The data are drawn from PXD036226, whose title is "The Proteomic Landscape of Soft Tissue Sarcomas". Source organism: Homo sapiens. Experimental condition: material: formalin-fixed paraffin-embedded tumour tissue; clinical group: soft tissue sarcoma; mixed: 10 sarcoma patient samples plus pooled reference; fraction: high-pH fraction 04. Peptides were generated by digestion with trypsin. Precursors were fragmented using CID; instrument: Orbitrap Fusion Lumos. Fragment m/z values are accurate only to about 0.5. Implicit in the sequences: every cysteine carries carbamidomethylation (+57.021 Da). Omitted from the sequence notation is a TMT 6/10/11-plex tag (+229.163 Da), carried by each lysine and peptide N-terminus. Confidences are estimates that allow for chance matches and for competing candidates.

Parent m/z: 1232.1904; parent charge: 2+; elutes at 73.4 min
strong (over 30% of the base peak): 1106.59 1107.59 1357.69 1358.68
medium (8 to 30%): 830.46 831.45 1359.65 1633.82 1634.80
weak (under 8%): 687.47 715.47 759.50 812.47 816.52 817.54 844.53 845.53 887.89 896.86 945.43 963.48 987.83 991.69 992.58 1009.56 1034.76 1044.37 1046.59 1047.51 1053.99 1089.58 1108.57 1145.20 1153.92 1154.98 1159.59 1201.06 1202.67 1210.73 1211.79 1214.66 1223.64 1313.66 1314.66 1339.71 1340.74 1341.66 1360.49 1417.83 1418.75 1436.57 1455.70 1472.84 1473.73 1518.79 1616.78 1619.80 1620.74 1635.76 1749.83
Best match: QKEFDPTITDASLSLPSR, 99%
Modified residues: only the fixed ones | Chemical formula: C103[13C]8H181N25[15N]2O35 | Calculated monoisotopic mass: 2462.3422 Da | Mass error: +9.7 ppm | Bonds covered: 8 of 17 | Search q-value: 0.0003 | From protein: Caldesmon (CALD1, Q05682) | Organism: Homo sapiens | Measured neutral mass: 2462.366 Da
Fragment matches:
* 715.47 = b2
* 830.46 = y8
* 831.45 = y8 iso1
* 844.53 = b3
* 845.53 = b3 iso1
* 945.43 = y9
* 991.69 = b4
* 1046.59 = y10
* 1053.99 = y17²⁺
* 1089.58 = b5-NH3
* 1106.59 = b5
* 1107.59 = b5 iso1
* 1339.71 = y13-H2O
* 1340.74 = y13-NH3
* 1341.66 = y13-NH3 iso1
* 1357.69 = y13
* 1518.79 = b9
* 1619.80 = y15
* 1633.82 = b10